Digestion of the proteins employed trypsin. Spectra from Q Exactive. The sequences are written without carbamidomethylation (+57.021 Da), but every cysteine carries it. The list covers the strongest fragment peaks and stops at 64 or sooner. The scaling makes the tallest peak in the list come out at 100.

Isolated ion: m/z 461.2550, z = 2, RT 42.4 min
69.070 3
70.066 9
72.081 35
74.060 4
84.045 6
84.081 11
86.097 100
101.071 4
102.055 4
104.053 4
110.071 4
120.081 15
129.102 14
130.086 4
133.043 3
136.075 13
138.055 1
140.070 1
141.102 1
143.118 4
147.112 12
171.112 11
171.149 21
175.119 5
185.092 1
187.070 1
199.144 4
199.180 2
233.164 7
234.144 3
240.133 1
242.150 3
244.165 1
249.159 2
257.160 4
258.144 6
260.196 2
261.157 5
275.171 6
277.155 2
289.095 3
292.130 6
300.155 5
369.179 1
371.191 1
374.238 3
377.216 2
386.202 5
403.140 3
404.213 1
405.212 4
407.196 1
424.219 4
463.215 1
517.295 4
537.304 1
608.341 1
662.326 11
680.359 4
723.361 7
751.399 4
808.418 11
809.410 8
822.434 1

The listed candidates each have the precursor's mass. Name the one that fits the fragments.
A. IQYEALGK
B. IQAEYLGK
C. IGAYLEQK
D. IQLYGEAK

Answer: C

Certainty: 99%
Identified fragments: 84.05: imm. E-H2O, 84.08: imm. K-NH3, 86.10: imm. L/I, 101.07: imm. Q, 102.06: imm. E, 129.10: y1-H2O, 130.09: y1-NH3, 136.08: imm. Y, 143.12: a2, 147.11: y1, 171.11: b2, 242.15: b3, 249.16: int. YL-CO, 257.16: y2-H2O, 258.14: y2-NH3, 275.17: y2, 277.16: int. YL, 292.13: int. GAY, 371.19: int. LEQ, 377.22: a4, 386.20: y3-H2O, 404.21: y3, 405.21: b4, 517.30: y4, 680.36: y5, 751.40: y6, 808.42: y7